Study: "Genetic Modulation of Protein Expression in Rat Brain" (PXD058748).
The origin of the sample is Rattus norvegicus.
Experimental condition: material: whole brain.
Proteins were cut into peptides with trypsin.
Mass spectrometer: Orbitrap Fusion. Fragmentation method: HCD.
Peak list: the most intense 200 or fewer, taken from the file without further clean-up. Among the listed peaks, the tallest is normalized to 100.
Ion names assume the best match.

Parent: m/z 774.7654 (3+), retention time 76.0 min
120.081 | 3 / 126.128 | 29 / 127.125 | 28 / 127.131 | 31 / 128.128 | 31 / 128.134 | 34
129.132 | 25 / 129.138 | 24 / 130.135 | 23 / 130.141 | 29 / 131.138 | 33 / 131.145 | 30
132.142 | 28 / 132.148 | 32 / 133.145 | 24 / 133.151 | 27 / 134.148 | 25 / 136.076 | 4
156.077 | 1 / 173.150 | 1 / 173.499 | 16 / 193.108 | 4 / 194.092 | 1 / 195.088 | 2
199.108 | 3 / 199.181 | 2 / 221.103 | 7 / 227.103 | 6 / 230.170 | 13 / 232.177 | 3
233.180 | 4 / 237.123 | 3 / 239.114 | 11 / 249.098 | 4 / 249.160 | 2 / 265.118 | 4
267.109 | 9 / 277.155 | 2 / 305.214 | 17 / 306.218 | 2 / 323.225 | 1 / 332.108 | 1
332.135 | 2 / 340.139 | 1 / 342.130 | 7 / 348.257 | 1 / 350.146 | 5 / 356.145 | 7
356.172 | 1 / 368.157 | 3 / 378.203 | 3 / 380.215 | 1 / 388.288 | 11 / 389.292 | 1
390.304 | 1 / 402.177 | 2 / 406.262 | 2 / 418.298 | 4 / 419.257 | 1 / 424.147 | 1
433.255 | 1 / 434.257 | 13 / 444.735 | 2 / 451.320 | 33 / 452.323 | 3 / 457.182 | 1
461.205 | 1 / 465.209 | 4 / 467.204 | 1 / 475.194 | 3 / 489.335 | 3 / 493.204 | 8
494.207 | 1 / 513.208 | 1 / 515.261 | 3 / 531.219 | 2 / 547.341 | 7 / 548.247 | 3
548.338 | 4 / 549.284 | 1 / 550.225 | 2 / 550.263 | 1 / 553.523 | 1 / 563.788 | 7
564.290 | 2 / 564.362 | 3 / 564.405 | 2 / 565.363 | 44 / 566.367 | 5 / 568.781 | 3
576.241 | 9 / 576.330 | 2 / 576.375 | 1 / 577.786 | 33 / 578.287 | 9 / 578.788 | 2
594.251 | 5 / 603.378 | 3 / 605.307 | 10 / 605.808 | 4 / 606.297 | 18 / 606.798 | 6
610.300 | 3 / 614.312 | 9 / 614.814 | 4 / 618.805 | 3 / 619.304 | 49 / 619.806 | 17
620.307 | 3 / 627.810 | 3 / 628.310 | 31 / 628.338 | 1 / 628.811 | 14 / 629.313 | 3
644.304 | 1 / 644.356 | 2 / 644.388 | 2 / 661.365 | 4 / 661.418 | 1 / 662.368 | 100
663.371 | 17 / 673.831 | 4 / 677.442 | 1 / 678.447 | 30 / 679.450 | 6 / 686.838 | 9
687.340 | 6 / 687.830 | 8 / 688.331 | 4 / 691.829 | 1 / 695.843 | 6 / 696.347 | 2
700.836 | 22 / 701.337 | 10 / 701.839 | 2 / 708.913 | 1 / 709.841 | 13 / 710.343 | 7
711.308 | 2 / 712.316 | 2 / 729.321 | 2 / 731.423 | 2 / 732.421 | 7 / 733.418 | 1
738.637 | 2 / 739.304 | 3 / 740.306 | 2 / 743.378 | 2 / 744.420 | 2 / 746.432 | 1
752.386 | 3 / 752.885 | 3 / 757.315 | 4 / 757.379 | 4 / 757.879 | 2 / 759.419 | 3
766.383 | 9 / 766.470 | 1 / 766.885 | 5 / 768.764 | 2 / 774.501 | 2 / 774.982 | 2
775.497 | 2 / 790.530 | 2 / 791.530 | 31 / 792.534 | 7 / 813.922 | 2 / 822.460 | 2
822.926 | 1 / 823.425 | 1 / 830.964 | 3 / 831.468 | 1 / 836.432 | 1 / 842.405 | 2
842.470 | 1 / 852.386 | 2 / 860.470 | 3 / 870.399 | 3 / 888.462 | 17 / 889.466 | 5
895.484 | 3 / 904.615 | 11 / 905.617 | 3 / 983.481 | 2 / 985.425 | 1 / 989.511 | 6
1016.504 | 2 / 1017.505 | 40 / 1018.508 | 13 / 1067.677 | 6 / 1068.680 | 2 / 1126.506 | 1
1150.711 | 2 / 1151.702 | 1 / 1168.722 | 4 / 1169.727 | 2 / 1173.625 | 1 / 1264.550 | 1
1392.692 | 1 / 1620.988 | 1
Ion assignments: 126.128 is reporter ion | 127.125 is reporter ion | 127.131 is reporter ion | 128.128 is reporter ion | 128.134 is reporter ion | 129.132 is reporter ion | 129.138 is reporter ion | 130.135 is reporter ion | 130.141 is reporter ion | 131.138 is reporter ion | 131.145 is reporter ion | 132.142 is reporter ion | 132.148 is reporter ion | 133.145 is reporter ion | 133.151 is reporter ion | 134.148 is reporter ion | 136.076 is imm. Y | 199.108 is int. PE-CO | 221.103 is int. HT-H2O | 227.103 is int. PE | 237.123 is int. TY-CO | 239.114 is int. HT | 249.098 is int. EH-H2O | 249.160 is int. YI-CO | 265.118 is int. TY | 267.109 is int. EH | 277.155 is int. YI | 305.214 is tag ion | 306.218 is tag ion iso1 | 342.130 is int. DPE | 350.146 is int. EHT-H2O | 356.145 is int. PEE | 368.157 is int. EHT | 378.203 is int. TYI | 402.177 is int. HTY | 406.262 is a1 | 434.257 is b1 | 451.320 is y1 | 452.323 is y1 iso1 | 493.204 is int. PEEH | 494.207 is int. PEEH iso1 | 515.261 is int. HTYI | 531.219 is int. EHTY | 547.341 is b2 | 548.338 is y2-NH3 | 565.363 is y2 | 566.367 is y2 iso1 | 568.781 is b7-H2O 2+ | 577.786 is b7 2+ | 578.287 is b7 2+ iso1 | 578.788 is b7 2+ iso2 | 594.251 is int. PEEHT | 619.304 is b8-H2O 2+ | 619.806 is b8-H2O 2+ iso1 | 620.307 is b8-H2O 2+ iso2 | 628.310 is b8 2+ | 628.811 is b8 2+ iso1 | 629.313 is b8 2+ iso2 | 644.356 is b3-H2O | 644.388 is y8-H2O 2+ | 661.418 is y3-NH3 | 662.368 is b3 | 663.371 is b3 iso1 | 678.447 is y3 | 679.450 is y3 iso1 | 700.836 is b9-H2O 2+ | 701.337 is b9-H2O 2+ iso1 | 701.839 is b9-H2O 2+ iso2 | 708.913 is y9-H2O 2+ | 709.841 is b9 2+ | 710.343 is b9 2+ iso1 | 731.423 is a4 | 757.315 is int. PEEHTY | 757.379 is b10-H2O 2+ | 757.879 is b10-H2O 2+ iso1 | 759.419 is b4 | 766.383 is b10 2+ | 766.885 is b10 2+ iso1 | 768.764 is parent-H2O 3+ | 791.530 is y4 | 792.534 is y4 iso1 | 813.922 is b11-H2O 2+ | 822.926 is b11 2+ | 823.425 is b11 2+ iso1 | 830.964 is y11 2+ | 831.468 is y11 2+ iso1 | 860.470 is a5 | 888.462 is b5 | 889.466 is b5 iso1 | 904.615 is y5 | 905.617 is y5 iso1 | 989.511 is a6 | 1017.505 is b6 | 1018.508 is b6 iso1 | 1067.677 is y6 | 1068.680 is y6 iso1 | 1150.711 is y7-H2O | 1168.722 is y7 | 1169.727 is y7 iso1
Top candidate: (+304.21)-ELDPEEHTYILLNK(+304.21)
Confidence in the match: 99%
Mods: a TMTpro tag on the N-terminus and a TMTpro tag on K14 | Calculated monoisotopic mass: 2321.2764 Da | Error: -0.9 ppm | Matched intensity: 80% | Bonds covered: 13 of 13 | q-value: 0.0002 | Species: Rattus norvegicus